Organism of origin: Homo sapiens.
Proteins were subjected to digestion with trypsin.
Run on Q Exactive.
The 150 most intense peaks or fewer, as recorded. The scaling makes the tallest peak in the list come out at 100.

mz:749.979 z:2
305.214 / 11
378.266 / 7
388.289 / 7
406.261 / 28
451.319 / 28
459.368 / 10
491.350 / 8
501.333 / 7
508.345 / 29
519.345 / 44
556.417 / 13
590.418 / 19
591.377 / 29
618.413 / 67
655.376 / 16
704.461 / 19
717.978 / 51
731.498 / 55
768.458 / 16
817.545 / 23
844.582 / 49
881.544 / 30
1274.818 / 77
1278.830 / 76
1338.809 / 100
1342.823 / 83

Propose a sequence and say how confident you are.
[TMTpro]-TLVLLM[Oxidation]GK[TMTpro]
ID confidence: 0.99

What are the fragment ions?
618.413 b3, 731.498 b4, 717.978 precursor-CH4SO^2, 844.582 b5, 519.345 b2, 881.544 y5, 591.377 y3-CH4SO, 508.345 y2, 406.261 b1, 451.319 y1, 817.545 y5-CH4SO, 704.461 y4-CH4SO, 590.418 a3, 768.458 y4, 655.376 y3, 305.214 whole tag, 491.350 a2, 378.266 a1, 501.333 b2-H2O

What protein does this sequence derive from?
Profilin-1 (PFN1, P07737), residues 109 to 116.

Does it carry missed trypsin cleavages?
Missed sites: 0.